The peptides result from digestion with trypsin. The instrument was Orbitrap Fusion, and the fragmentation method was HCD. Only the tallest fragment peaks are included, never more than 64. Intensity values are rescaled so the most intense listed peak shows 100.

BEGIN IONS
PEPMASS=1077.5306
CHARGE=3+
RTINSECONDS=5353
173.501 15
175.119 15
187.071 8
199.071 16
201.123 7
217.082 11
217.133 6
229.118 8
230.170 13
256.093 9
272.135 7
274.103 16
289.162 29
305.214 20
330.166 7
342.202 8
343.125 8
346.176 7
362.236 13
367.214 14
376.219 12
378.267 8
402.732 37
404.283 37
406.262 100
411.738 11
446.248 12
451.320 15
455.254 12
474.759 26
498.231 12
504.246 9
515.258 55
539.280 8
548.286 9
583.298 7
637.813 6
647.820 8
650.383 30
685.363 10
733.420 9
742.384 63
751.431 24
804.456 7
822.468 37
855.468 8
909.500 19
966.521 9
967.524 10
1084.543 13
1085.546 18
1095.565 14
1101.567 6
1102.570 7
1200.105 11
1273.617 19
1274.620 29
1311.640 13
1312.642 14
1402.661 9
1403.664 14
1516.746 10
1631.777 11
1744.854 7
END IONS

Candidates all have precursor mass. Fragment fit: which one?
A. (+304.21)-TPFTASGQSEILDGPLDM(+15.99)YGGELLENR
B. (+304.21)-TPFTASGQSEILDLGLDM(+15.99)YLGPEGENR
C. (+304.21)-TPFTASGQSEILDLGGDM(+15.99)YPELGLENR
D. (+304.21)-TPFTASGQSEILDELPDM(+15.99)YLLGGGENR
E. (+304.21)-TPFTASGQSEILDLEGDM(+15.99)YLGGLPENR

E, namely (+304.21)-TPFTASGQSEILDLEGDM(+15.99)YLGGLPENR. Matched b and y ions: 8 for A, 8 for B, 8 for C, 8 for D and 12 for E.

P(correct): 99%
Ions assigned: 175.119 y1, 187.071 int EG, 199.071 int SE-H2O, 201.123 int LD-CO, 217.082 int SE, 229.118 int LD, 272.135 y2-NH3, 289.162 y2, 305.214 cleaved tag, 330.166 int SEI, 342.202 int ILD, 346.176 int PFT, 378.267 a1, 406.262 b1, 498.231 y4-NH3, 504.246 int PFTAS, 515.258 y4, 650.383 b3, 685.363 y6, 733.420 b4-H2O, 742.384 y7, 751.431 b4, 804.456 b5-H2O, 822.468 b5, 855.468 y8, 909.500 b6, 966.521 b7, 967.524 b7 isotope, 1101.567 y10-CH4SO, 1102.570 y10-CH4SO isotope, 1273.617 y12-CH4SO, 1274.620 y12-CH4SO isotope, 1402.661 y13-CH4SO, 1403.664 y13-CH4SO isotope